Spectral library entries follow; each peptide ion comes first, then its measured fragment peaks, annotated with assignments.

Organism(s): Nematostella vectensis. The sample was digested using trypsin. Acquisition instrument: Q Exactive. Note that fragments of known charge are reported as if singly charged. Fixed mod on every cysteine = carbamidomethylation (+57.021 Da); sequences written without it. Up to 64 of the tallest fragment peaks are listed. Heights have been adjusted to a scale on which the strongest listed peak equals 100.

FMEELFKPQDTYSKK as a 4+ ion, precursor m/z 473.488
136.076 <33> [imm(Y)]
141.102 <6>
147.113 <24> [y1]
157.097 <6>
158.096 <11>
159.092 <10>
171.149 <6>
175.119 <15>
183.113 <5>
185.092 <5>
185.165 <5>
188.074 <9>
195.076 <6>
199.181 <6>
203.118 <71>
213.087 <5>
215.139 <11> [int EL-CO]
216.134 <15> [int SK]
226.119 <6> [int PQ]
226.155 <5> [int KP]
231.097 <6> [int EE-CO]
231.171 <6>
233.095 <17> [int ME-CO]
241.082 <9> [int EE-H2O]
243.134 <21> [int EL]
244.165 <6>
251.121 <60> [a2]
259.092 <10> [int EE]
260.197 <7>
261.090 <20> [int ME]
276.171 <18> [int FK]
279.116 <13> [b2]
341.145 <9> [int PQD]
354.167 <9> [int EEL-H2O]
362.240 <17> [y3]
372.177 <5> [int EEL]
390.133 <7> [int MEE]
408.158 <6> [b3]
455.208 <7>
456.196 <5>
456.257 <10>
469.241 <5> [int KPQD]
503.297 <8>
525.305 <20> [y4]
537.201 <5> [b4]
538.795 <7> [y9-H2O^2]
626.350 <19> [y5]
646.340 <10>
718.378 <5>
719.378 <5>
741.376 <7> [y6]
747.380 <19>
789.450 <6>
832.433 <8>
846.444 <10>
948.474 <12> [y8-H2O]
966.488 <100> [y8]
1094.587 <31> [y9]
1241.650 <29> [y10]
1354.735 <23> [y11]
1465.755 <10> [y12-H2O]
1483.775 <22> [y12]
1594.805 <11> [y13-H2O]
1612.822 <14> [y13]
Confidence: 0.99

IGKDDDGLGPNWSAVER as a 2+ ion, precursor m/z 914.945
129.102 <29>
136.075 <5>
156.076 <5>
175.119 <8> [y1]
186.122 <5>
195.086 <4>
226.117 <4>
230.076 <3>
242.149 <4>
243.143 <2>
246.180 <2>
251.148 <2>
304.159 <2> [y2]
341.216 <2>
359.153 <2> [int KDD]
390.235 <3>
391.178 <5>
414.231 <3> [b4]
429.268 <2>
444.277 <5>
474.263 <2> [y4]
501.240 <2>
504.265 <2>
529.259 <2> [b5]
561.294 <4> [y5]
572.242 <2>
583.225 <2>
610.311 <2>
644.283 <8> [b6]
647.331 <2>
663.853 <4>
667.332 <4>
670.333 <6>
681.342 <4>
685.323 <4>
701.302 <2> [b7]
796.383 <3> [b8-H2O]
798.407 <2>
814.385 <5> [b8]
858.902 <2>
872.396 <4>
873.503 <14>
892.436 <3>
894.425 <2>
897.428 <5>
899.480 <13>
905.954 <8>
936.490 <2>
958.470 <13> [y8]
1001.471 <2>
1015.494 <26> [y9]
1114.539 <2>
1114.554 <7>
1185.610 <19> [y11]
1187.580 <4>
1213.619 <10>
1300.622 <4> [y12]
1326.688 <5>
1415.639 <2> [y13]
1439.773 <2>
1530.663 <6> [y14]
1658.766 <7> [y15]
1811.879 <19>
1828.884 <100>
Confidence: 0.99

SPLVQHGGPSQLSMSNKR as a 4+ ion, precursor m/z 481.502
136.075 <15>
141.066 <6>
141.102 <26>
147.112 <13>
157.097 <35> [a2]
167.082 <12> [b2-H2O]
169.098 <21>
169.134 <9>
175.119 <28> [y1]
183.150 <18> [int PL-CO]
185.092 <25> [b2]
185.165 <11>
197.128 <16>
211.144 <11> [int PL]
212.103 <14> [int GGP]
217.137 <27>
226.118 <12>
244.093 <10>
262.139 <11>
315.203 <11>
327.203 <17>
361.685 <12> [y6^2]
373.171 <10>
390.198 <14>
417.257 <12> [y3]
428.228 <12> [b9-H2O^2]
436.743 <11>
453.284 <8>
471.304 <13>
492.254 <14>
503.283 <22>
503.916 <9>
504.291 <47> [y4]
562.286 <11>
583.307 <11>
632.319 <23>
635.327 <53> [y5]
661.358 <21>
671.421 <9>
708.395 <9>
717.339 <31>
722.361 <100> [y6]
724.354 <9>
732.399 <19>
742.460 <8>
746.370 <33>
791.382 <9>
803.432 <14>
813.495 <11>
835.445 <43> [y7]
904.456 <6>
942.480 <16> [b10-H2O]
959.497 <6>
961.483 <26>
981.583 <56>
1001.515 <13>
1261.634 <27> [y12]
1303.746 <46>
1398.689 <54> [y13]
1426.758 <32>
1625.818 <7> [y15]
1738.907 <19> [y16]
1756.012 <8>
1835.958 <43> [y17]
Confidence: 0.99